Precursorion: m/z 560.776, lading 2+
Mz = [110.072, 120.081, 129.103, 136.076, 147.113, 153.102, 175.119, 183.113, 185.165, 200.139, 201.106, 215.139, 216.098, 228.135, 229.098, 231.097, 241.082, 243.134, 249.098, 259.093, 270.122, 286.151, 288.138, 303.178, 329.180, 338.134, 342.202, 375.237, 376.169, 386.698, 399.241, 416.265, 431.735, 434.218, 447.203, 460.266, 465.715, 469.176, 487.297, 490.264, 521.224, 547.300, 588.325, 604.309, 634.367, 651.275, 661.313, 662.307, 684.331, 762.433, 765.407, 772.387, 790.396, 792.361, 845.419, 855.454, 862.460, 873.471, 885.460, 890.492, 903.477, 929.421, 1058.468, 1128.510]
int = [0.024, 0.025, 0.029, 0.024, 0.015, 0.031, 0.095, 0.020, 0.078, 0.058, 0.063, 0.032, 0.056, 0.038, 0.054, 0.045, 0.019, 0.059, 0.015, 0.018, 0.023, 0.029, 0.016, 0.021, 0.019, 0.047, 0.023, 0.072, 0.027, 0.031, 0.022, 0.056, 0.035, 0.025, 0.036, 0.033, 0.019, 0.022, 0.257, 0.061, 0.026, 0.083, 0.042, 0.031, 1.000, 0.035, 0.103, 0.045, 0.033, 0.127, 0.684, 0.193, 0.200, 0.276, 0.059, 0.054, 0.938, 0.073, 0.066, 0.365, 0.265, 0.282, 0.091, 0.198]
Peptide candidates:
* EEPMFAIQR (prob. 99%)
Modified residues: none
Elemental formula: C49H77N13O15S
Matched intensity: 48%
Bonds covered: 7 of 8
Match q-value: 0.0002
From protein: Fatty acid desaturase domain-containing protein (PPAR00522_LOCUS2161, A0A7S0YAH9)
Identified fragments: immonium F = 120.081, y1 = 175.119, a2 = 231.097, b2-H2O = 241.082, b2 = 259.093, y2-NH3 = 286.151, y2 = 303.178, b3-H2O = 338.134, internal PMF = 376.169, y3 = 416.265, y7^2+ = 431.735, internal PMFA = 447.203, b4-H2O = 469.176, y4 = 487.297, y5 = 634.367, y6 = 765.407, y7 = 862.460

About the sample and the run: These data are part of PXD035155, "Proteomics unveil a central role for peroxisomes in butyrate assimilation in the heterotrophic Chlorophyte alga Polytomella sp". The material is from Polytomella sp. SAG 198.80. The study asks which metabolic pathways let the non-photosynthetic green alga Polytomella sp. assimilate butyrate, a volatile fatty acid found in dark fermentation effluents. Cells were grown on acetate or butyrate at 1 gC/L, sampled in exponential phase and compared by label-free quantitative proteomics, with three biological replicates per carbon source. Conditions of this sample: strain: SAG 198.80; material: cells; medium: HBP medium with butyrate (1 gC/L); time: exponential growth phase. Protease used: trypsin. The measurements were made on Q Exactive HF.